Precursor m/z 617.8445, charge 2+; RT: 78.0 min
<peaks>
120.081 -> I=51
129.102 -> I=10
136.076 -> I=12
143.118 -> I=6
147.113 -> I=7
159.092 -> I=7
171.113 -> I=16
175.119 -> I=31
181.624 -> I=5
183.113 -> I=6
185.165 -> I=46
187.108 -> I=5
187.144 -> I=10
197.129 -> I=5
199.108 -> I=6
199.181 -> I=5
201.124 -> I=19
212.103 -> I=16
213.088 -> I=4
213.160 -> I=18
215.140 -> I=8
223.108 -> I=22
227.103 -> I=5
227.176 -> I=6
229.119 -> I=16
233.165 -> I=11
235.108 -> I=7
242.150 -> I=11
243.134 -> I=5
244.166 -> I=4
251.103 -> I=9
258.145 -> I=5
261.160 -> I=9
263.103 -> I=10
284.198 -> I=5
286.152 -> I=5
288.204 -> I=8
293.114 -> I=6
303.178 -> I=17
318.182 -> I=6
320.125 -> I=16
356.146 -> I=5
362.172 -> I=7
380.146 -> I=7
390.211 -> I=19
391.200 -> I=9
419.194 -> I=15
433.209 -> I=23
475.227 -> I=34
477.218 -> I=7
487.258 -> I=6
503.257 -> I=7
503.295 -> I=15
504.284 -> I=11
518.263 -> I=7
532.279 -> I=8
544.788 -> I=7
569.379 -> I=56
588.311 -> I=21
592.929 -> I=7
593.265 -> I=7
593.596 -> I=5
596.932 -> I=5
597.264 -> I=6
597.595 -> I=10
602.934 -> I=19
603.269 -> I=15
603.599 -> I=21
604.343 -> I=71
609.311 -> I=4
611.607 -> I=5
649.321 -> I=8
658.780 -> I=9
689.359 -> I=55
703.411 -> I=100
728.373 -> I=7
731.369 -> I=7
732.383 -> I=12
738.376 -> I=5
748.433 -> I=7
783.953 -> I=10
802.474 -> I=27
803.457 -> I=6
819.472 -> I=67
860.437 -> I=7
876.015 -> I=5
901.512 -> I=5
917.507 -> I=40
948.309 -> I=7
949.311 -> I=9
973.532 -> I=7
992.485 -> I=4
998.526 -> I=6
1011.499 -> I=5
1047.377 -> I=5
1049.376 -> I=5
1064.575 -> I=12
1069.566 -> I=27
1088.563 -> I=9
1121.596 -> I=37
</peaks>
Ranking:
- IGFDVVTLSGAR 99%
Modifications: none
Elemental formula: C55H91N15O17
Theoretical neutral mass: 1233.6717 Da
Error: +2.2 ppm
Matched intensity: 38%
Cleavages seen: 10 of 11
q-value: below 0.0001
From protein: Nucleoside-triphosphatase C1orf57 (Ntpcr, G3GWZ6)
Protein positions: 48-59
Organism: Cricetulus griseus
Precursor neutral mass: 1233.674 Da
Stretches of unproven order: G10-A11
Interpreted peaks:
120.081  imm(F)
143.118  a2
171.113  b2
175.119  y1
258.145  internal-LSG
286.152  y3-NH3
303.178  y3
318.182  b3
320.125  internal-GFD
362.172  internal-FDV
390.211  y4
419.194  internal-GFDV
433.209  b4
503.295  y5
504.284  a5
532.279  b5
604.343  y6
703.411  y7
802.474  y8
917.507  y9
1064.575  y10
1121.596  y11

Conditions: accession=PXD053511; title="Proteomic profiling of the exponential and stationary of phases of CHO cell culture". Source species: Cricetulus griseus. The peptides result from digestion with trypsin. Spectra were acquired by HCD fragmentation; the instrument was Orbitrap Eclipse.